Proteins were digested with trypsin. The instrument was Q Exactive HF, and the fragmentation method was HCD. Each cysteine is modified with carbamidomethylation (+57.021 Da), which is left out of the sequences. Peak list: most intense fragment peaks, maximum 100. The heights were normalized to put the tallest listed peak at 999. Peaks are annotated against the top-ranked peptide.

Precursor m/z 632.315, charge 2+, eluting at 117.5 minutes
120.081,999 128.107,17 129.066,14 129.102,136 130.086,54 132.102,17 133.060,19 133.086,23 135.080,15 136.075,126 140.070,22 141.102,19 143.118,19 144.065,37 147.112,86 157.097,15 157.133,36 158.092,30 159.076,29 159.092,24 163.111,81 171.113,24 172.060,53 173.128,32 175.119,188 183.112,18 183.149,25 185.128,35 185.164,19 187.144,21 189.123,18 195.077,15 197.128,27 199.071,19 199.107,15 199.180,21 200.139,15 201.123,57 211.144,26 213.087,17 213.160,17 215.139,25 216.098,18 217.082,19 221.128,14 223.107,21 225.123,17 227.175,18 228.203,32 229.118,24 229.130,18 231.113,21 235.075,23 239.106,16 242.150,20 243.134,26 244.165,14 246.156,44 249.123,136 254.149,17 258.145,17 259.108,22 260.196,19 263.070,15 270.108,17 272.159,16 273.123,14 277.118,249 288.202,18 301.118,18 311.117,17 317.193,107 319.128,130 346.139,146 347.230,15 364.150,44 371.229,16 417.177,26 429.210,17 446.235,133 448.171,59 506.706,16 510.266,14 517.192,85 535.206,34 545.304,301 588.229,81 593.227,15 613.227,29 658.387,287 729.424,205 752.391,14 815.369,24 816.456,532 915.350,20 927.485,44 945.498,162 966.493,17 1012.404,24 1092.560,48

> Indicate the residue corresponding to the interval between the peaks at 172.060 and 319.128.
For a gap of 147.068, the match is phenylalanine (F), with residue mass 147.068.

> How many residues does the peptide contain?
11 residues in total.

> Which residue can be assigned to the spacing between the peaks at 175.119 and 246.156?
With a residue mass of 71.037, alanine (A) matches the gap of 71.037.

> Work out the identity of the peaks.
y1 +R (175.119), y2 +A (246.156), y3 +A (317.193), y4 +E (446.235), y5 +V (545.304), y6 +I (658.387), y7 +A (729.424), y8 +S (816.456), y9 +E (945.498), y10 +F (1092.560), b1 +[Acetyl]-E (172.060), b2 +F (319.128), b3 +E (448.171), b4 +S (535.206), y1-NH3 (158.092), y2-NH3 (229.130), y4-NH3 (429.210), y9-H2O (927.485), b2-H2O (301.118), b4-H2O (517.192), b5-H2O (588.229), a1 (144.065), internal-AI-CO (157.133), internal-SA (159.076), internal-AI (185.128), internal-IV-CO (185.164), internal-ES-H2O (199.071), internal-VE-CO (201.123), internal-IV (213.160), internal-ES (217.082), internal-VE (229.118), internal-FE-CO (249.123), internal-SAI-H2O (254.149), internal-FE-H2O (259.108), internal-SAI (272.159), internal-FE (277.118), internal-FES-H2O (346.139), internal-FES (364.150), internal-SAIV (371.229), imm(F) (120.081)

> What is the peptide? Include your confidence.
[Acetyl]-EFESAIVEAAR
Match confidence: strong